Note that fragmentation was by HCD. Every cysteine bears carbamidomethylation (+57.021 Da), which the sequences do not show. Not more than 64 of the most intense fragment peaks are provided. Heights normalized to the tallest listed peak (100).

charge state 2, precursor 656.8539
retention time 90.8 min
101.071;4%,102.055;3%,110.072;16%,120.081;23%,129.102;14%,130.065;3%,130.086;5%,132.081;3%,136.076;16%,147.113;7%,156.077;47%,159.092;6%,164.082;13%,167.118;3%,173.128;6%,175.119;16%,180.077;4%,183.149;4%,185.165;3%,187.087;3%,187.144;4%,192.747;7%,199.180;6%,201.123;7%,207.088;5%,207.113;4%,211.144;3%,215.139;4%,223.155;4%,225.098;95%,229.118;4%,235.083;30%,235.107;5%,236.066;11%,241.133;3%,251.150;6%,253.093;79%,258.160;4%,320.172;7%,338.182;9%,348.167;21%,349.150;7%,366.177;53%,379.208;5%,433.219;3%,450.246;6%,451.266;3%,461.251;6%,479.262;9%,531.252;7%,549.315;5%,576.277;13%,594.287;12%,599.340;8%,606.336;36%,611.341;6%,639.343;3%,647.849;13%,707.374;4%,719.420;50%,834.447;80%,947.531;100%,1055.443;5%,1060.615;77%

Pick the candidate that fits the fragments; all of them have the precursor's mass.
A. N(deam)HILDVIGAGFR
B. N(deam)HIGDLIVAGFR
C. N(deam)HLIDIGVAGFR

Answer: C, N(deam)HLIDIGVAGFR. b and y ion matches: 12 for A, 9 for B and 15 for C.

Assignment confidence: 99%
Ion assignments: 110.072 imm(H), 120.081 imm(F), 175.119 y1, 201.123 ID-28 internal, 223.155 HL-28 internal, 225.098 a2, 229.118 ID internal, 235.083 b2-18, 236.066 b2-17, 251.150 HL internal, 253.093 b2, 338.182 a3, 348.167 b3-18, 349.150 b3-17, 366.177 b3, 379.208 y3, 433.219 y4-17, 450.246 y4, 451.266 a4, 461.251 b4-18, 479.262 b4, 549.315 y5, 576.277 b5-18, 594.287 b5, 599.340 y11^2, 606.336 y6, 647.849 precursor-18^2, 707.374 b6, 719.420 y7, 834.447 y8, 947.531 y9, 1060.615 y10